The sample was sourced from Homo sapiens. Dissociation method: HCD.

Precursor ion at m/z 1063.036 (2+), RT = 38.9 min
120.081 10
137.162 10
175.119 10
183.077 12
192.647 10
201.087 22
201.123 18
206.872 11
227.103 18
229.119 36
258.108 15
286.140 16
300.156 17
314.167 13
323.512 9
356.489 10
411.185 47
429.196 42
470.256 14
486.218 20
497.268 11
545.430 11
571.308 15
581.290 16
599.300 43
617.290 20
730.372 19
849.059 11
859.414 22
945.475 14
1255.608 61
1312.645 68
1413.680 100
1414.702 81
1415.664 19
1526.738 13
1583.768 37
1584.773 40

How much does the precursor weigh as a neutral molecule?
2124.057 Da, the result of (m/z minus 1.00728) times 2.

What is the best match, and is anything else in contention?
EALDLGITGPEGIEISRPEE
Estimated probability: 0.99

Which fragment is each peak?
183.08 b2-H2O
201.09 b2
201.12 IS internal
227.10 PE internal
229.12 LD internal
286.14 DLG internal
300.16 ALD internal
314.17 b3
411.19 b4-H2O
429.20 b4
571.31 a6
581.29 b6-H2O
599.30 b6
617.29 y5
730.37 y6
859.41 y7
1255.61 y11
1312.65 y12
1413.68 y13
1583.77 y15
1584.77 y15 iso1